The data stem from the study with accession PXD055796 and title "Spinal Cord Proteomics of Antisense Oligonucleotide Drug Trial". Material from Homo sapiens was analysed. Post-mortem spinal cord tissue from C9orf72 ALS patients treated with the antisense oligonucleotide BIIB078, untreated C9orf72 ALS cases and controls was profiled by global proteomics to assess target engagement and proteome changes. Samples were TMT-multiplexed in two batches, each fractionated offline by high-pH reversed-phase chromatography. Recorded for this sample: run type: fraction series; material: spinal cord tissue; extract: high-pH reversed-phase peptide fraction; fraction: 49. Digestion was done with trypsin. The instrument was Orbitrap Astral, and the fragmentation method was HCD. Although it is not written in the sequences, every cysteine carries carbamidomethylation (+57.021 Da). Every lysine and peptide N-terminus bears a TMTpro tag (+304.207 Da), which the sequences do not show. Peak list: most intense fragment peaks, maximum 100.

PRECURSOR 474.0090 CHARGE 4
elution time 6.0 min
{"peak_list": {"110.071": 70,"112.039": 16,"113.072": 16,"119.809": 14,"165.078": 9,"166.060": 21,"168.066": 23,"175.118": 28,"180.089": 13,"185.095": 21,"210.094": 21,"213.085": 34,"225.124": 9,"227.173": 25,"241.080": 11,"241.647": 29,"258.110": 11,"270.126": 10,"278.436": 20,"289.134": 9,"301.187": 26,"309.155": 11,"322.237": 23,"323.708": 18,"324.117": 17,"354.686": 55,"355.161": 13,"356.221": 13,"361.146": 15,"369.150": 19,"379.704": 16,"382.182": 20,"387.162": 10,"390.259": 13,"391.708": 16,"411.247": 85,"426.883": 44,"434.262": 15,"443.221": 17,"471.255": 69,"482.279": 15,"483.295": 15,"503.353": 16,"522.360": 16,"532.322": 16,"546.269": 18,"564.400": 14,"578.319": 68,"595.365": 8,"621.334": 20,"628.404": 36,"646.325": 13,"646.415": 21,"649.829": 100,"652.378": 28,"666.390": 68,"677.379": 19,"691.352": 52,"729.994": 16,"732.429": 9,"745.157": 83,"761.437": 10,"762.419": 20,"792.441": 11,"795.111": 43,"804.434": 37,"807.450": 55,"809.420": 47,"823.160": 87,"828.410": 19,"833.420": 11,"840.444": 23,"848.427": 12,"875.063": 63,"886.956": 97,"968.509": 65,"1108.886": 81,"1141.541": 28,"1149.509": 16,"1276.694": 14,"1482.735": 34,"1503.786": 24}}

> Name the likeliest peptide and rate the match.
EQEHLLEDIAHVR
Match probability: 99%
Next best: none close

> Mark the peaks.
y1 +R 175.118, y3 +HV 411.247, y4 +A 482.279, y4^2 241.647, y5 +I 595.365, b1 +E 434.262, b3 +QE 691.352, b4 +H 828.410, b5^2 +L 471.255, b8^2 +LED 649.829, immonium H 110.071

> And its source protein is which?
Neurofilament heavy polypeptide (NEFH, P12036), residues 170 to 182.

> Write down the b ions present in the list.
b1, b3, b4, b5 and b8.